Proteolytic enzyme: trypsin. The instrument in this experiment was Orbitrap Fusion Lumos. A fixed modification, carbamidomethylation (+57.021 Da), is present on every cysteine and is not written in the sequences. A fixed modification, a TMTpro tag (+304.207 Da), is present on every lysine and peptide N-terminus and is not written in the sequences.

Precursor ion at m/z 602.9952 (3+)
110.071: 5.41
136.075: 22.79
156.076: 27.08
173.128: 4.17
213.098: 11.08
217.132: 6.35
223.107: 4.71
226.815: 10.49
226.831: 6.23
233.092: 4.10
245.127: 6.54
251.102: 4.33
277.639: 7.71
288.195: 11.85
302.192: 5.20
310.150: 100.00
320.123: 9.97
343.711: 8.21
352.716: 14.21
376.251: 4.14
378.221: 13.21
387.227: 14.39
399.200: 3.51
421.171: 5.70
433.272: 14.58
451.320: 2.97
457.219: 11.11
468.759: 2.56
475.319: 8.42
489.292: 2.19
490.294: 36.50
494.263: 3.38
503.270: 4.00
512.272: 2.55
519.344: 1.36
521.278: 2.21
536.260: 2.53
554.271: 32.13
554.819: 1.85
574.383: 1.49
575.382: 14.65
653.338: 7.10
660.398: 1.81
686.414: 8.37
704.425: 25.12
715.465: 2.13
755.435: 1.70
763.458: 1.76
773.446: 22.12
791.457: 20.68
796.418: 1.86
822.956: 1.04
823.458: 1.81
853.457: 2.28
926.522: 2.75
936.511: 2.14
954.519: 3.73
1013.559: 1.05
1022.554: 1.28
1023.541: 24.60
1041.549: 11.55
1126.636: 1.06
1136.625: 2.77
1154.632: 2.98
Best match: QGITSYSLVPFPGH [99%]
Calculated monoisotopic mass: 1805.9637 Da
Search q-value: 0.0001
Precursor neutral mass: 1805.964 Da
Peaks accounted for:
  110.071 immonium H
  136.075 immonium Y
  156.076 y1
  213.098 y2
  217.132 PF-CO internal
  223.107 SY-CO internal
  233.092 SY-H2O internal
  245.127 PF internal
  251.102 SY internal
  277.639 y5^2
  310.150 y3
  399.200 PFPG internal
  433.272 b1
  457.219 y4
  490.294 b2
  554.271 y5
  575.382 a3
  653.338 y6
  686.414 b4-H2O
  704.425 b4
  763.458 a5
  773.446 b5-H2O
  791.457 b5
  853.457 y8
  926.522 a6
  936.511 b6-H2O
  954.519 b6
  1013.559 a7
  1023.541 b7-H2O
  1041.549 b7
  1126.636 a8
  1136.625 b8-H2O
  1154.632 b8